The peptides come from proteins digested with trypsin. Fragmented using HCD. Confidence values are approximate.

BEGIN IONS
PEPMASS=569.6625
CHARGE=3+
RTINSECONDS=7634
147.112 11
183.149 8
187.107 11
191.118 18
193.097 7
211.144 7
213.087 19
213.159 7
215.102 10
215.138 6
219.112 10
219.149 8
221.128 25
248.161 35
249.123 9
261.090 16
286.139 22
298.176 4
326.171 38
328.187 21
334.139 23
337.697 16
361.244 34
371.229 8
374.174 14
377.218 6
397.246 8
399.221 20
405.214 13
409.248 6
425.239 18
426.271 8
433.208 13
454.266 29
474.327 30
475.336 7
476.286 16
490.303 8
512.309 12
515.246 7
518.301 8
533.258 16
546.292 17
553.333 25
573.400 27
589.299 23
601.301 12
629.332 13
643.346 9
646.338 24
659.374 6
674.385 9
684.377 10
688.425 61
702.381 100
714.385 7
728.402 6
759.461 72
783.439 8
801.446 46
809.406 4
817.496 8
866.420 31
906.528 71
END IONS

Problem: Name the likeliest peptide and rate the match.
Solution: TFKPDIVFADVLLTK
P(correct): 99%
Runners-up: none found

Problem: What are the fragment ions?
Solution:
147.112  y1
187.107  int DV-CO
191.118  int FA-CO
213.087  int PD
213.159  int IV
215.102  int DV
215.138  int LT
219.112  int FA
221.128  a2
248.161  y2
249.123  b2
286.139  int ADV
326.171  int PDI
328.187  int DIV
334.139  int FAD
361.244  y3
371.229  y7-H2O++
377.218  b3
399.221  int ADVL
425.239  int PDIV
433.208  int VFAD
454.266  int KPDI
474.327  y4
573.400  y5
589.299  b5
643.346  int PDIVFA
674.385  a6
684.377  b6-H2O
688.425  y6
702.381  b6
759.461  y7
783.439  b7-H2O
801.446  b7
906.528  y8
Likely co-fragmented peptide: MEIINLEGYIEQEK [z=3] - b2 261.090, b3 374.174, y4 533.258, b5 601.301, y5 646.338, b6 714.385, y6 809.406, y7 866.420